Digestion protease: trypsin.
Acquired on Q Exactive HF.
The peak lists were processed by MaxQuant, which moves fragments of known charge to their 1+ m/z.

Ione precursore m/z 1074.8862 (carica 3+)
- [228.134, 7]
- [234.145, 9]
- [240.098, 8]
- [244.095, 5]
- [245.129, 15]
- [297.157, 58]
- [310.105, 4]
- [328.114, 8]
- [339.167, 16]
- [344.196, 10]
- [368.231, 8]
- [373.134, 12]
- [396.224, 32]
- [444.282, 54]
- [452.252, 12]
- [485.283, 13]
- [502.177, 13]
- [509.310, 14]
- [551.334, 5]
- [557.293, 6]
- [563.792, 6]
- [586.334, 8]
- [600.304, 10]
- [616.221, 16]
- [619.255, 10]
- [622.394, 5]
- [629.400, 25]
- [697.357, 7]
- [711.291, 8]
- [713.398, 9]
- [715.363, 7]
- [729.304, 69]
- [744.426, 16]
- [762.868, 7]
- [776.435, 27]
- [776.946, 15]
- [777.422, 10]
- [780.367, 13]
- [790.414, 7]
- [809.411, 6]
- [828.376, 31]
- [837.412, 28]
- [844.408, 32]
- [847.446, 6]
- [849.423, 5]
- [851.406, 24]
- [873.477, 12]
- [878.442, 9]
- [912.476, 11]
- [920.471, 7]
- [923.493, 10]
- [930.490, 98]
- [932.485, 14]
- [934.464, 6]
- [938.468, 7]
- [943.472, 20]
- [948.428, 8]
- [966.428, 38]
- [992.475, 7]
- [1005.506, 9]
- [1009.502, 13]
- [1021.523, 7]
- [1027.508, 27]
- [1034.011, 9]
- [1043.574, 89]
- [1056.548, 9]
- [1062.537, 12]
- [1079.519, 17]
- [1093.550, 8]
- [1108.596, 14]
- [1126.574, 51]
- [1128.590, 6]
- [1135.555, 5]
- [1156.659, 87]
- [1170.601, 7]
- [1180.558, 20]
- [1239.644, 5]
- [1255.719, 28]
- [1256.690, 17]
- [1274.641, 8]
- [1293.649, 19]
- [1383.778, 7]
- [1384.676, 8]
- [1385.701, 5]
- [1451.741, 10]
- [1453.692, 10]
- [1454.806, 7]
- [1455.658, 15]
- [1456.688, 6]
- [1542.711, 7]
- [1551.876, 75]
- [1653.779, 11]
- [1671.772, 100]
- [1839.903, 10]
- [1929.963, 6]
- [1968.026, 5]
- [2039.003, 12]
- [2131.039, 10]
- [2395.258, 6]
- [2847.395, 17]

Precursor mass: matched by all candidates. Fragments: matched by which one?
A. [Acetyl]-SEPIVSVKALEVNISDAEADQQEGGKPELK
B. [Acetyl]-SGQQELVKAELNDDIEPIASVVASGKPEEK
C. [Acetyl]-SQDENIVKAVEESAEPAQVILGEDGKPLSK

C.

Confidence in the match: 0.99
Identified fragments:
228.134 int. NI
234.145 y(2)
240.098 b(2)-H2O
244.095 int. QD
297.157 int. PAQ
373.134 b(3)
396.224 int. PAQV
444.282 y(4)
502.177 b(4)
509.310 int. PAQVI
563.792 b(10)^2+
616.221 b(5)
622.394 int. PAQVIL
629.400 y(6)
711.291 b(6)-H2O
729.304 b(6)
744.426 y(7)
762.868 b(14)-H2O^2+
776.435 y(15)^2+
828.376 b(7)
873.477 y(8)
912.476 y(9)-H2O
930.490 y(9)
938.468 b(8)-H2O
1009.502 b(9)-H2O
1027.508 b(9)
1034.011 b(19)^2+
1043.574 y(10)
1126.574 b(10)
1156.659 y(11)
1255.719 y(12)
1383.778 y(13)
1384.676 b(12)
1453.692 b(13)-H2O
1454.806 y(14)
1542.711 b(14)
1551.876 y(15)
1653.779 b(15)-H2O
1671.772 b(15)
1968.026 y(19)
2395.258 y(23)